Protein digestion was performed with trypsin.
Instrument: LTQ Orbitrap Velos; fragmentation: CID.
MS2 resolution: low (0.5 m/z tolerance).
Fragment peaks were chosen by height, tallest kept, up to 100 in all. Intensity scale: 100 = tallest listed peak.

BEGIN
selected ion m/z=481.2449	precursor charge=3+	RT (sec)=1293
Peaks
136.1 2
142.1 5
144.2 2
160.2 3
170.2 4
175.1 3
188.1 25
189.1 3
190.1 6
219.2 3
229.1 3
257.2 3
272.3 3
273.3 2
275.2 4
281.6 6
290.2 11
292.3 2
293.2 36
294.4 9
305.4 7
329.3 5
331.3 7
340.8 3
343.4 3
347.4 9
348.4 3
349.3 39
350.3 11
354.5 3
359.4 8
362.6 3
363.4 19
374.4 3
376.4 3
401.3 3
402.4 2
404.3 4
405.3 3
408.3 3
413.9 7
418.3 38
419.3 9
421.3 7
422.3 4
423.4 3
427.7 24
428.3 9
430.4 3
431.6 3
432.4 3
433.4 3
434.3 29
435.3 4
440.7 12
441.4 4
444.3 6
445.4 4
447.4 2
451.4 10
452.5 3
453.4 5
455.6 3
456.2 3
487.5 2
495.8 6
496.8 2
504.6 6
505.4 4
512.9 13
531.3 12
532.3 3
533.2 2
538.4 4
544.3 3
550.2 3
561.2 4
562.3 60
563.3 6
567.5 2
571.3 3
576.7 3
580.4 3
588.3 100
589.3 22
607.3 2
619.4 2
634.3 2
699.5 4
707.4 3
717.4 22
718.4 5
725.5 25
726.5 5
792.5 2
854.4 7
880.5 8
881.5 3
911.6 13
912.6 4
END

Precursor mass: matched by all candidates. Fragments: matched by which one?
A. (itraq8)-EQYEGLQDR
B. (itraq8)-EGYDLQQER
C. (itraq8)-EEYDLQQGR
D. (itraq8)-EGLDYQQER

A, that is, (itraq8)-EQYEGLQDR. Matched b and y ion counts: 16 for A, 4 for B, 5 for C and 6 for D.

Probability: 99%
Explained peaks: imm(Y) = 136.1; y1 = 175.1; y2 = 290.2; y6^2 = 359.4; b3^2 = 363.4; y3 = 418.3; y3 iso1 = 419.3; b4^2 = 427.7; b1 = 434.3; b1 iso1 = 435.3; y7^2 = 440.7; b6^2 = 512.9; y4 = 531.3; y4 iso1 = 532.3; b2-H2O = 544.3; b2 = 562.3; b2 iso1 = 563.3; y5 = 588.3; y5 iso1 = 589.3; b3-H2O = 707.4; y6 = 717.4; y6 iso1 = 718.4; b3 = 725.5; b3 iso1 = 726.5; b4 = 854.4; y7 = 880.5; y7 iso1 = 881.5; b5 = 911.6; b5 iso1 = 912.6